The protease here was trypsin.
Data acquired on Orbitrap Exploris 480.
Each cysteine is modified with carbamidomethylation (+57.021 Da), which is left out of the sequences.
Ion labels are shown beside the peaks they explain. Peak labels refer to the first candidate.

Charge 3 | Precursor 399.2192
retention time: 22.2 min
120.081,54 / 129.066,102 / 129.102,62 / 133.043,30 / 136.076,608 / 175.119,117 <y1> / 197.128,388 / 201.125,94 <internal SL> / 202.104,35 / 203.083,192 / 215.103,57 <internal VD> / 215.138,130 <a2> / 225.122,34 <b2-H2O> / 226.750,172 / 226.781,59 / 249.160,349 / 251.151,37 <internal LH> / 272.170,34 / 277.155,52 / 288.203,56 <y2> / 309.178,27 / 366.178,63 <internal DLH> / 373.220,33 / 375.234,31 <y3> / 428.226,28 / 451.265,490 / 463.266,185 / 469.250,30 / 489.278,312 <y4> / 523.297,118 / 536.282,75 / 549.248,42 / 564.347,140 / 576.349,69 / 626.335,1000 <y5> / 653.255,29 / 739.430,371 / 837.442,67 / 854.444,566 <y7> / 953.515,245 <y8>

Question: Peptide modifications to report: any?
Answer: Negative.

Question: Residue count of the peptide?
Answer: 10 residues in total.

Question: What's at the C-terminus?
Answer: Arginine (R).

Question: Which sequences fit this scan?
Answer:
1. EIVDLHNSLR: 0.99

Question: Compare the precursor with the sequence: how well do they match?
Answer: A theoretical m/z of 399.2192 puts the error at +0.1 ppm.

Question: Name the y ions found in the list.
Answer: y1, y2, y3, y4, y5, y7 and y8.